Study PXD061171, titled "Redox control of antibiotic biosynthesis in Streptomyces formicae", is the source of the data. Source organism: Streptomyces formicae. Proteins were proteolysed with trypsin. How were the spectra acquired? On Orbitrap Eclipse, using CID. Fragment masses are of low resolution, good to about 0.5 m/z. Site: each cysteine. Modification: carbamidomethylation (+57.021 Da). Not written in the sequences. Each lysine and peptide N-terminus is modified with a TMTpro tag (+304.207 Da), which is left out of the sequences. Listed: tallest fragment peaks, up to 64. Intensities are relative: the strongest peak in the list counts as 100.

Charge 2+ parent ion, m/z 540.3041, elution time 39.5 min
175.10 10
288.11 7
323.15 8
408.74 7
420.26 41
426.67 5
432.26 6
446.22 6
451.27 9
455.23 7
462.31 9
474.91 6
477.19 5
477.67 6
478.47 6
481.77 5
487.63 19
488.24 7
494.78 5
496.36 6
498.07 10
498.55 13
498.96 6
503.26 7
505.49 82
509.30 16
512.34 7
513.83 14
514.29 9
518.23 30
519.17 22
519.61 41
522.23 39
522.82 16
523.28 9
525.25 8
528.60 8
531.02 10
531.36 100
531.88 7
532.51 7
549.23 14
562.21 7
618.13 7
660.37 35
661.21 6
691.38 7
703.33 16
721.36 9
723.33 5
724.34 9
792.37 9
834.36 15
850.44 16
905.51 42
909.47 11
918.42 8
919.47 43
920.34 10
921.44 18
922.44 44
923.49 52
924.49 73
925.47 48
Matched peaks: {"905.51": "b6", "420.26": "b1", "660.37": "y6", "703.33": "b4-H2O", "834.36": "b5", "549.23": "b2", "175.10": "y1", "514.29": "y5-NH3", "721.36": "b4", "661.21": "y6 M+1"}
Candidate peptides:
- DEATLAR - 0.95
Elemental formula: C39[13C]7H79N11[15N]2O16; Cleavages seen: 5 of 6; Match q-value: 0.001; Source protein: Xylulose kinase (xylB, A0A291Q227); Protein's organism: Streptomyces formicae; Neutral mass: 1078.594 Da; Order not fixed by the main ion series: A3-T4